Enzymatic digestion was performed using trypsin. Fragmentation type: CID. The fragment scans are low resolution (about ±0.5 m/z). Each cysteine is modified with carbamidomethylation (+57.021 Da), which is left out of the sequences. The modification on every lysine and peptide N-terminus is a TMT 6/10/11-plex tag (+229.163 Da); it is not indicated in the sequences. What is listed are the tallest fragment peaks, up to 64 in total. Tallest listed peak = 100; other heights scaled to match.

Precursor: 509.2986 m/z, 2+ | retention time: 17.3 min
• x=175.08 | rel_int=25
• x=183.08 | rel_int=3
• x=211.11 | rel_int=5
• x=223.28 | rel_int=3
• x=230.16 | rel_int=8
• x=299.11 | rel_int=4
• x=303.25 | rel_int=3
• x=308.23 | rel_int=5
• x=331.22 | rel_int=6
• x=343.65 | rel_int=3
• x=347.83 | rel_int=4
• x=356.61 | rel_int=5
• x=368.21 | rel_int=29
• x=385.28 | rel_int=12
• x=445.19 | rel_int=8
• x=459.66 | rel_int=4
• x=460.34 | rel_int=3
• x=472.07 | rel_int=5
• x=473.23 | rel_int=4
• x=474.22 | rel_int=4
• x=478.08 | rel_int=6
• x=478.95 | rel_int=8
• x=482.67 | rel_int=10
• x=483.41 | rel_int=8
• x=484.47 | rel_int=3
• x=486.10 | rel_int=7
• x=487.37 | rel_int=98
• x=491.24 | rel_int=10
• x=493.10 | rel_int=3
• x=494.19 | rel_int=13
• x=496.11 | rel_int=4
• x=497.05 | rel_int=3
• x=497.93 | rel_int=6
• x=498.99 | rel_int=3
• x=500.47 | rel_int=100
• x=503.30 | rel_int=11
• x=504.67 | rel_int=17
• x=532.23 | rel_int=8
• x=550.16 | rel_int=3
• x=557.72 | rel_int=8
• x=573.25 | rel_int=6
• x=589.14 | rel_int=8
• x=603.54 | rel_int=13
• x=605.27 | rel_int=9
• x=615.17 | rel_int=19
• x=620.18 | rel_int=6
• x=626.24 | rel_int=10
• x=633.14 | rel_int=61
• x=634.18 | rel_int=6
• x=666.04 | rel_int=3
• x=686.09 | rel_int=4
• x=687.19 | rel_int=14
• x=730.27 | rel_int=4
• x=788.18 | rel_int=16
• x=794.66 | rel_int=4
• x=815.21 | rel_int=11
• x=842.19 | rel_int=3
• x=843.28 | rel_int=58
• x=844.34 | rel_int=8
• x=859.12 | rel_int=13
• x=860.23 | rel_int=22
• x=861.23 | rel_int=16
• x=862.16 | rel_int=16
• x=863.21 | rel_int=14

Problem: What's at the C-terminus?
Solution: Arginine, i.e. R.

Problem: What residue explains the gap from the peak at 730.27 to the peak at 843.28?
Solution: Subtraction gives 113.01, which matches the residue mass of leucine or isoleucine (L/I) (113.08).

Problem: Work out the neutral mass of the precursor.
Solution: 1016.583 Da, found by subtracting 1.00728 from the m/z and multiplying the difference by 2.

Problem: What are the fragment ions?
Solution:
y1 +R	175.08
y4 +TPL	486.10
y5 +S	573.25
y6 +N	687.19
b2 +TN	445.19
b3 +S	532.23
b4 +T	633.14
b5 +P	730.27
b6 +L	843.28
b4-H2O	615.17
precursor-H2O^2+	500.47
b4 isotope	634.18
b6 isotope	844.34

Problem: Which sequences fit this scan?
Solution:
1. TNSTPLR (confidence 99%)